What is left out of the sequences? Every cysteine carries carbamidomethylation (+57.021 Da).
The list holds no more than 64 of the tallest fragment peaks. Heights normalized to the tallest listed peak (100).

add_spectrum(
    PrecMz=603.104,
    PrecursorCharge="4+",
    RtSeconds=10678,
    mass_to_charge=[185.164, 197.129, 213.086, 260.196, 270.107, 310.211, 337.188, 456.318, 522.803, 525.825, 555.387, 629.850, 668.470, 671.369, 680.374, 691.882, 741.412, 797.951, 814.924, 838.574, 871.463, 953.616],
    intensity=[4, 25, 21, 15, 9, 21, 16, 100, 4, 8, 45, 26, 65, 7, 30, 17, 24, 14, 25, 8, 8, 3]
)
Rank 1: KKYVHIGFAVDTPDGLLVPVIK
Confidence in the match: strong, 90%
Also possible: n/a
Elemental formula: C115H185N27O29
Calculated mass: 2408.3832 Da
Intensity explained: 84%
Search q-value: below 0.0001
Protein: Acetyltransferase component of pyruvate dehydrogenase complex (aceF, Q88QZ6)
Residues: 407-428
Residues whose order the peaks leave open: K1-A9, V10-D11, P13-D14, P19-V20, I21-K22
Fragment assignments:
197.129,internal-VP
213.086,internal-PD
260.196,y2
270.107,internal-PDG
310.211,internal-LVP
456.318,y4
522.803,b9²⁺
525.825,y10²⁺
555.387,y5
629.850,b11²⁺
668.470,y6
671.369,b12-H2O²⁺
680.374,b12²⁺
814.924,b15²⁺
838.574,y8
871.463,b16²⁺

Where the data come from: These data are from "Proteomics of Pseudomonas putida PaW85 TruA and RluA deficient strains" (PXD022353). In terms of species, the sample is from Pseudomonas putida KT2440. The digestion used trypsin. The mass spectrometer used for acquisition was LTQ Orbitrap XL.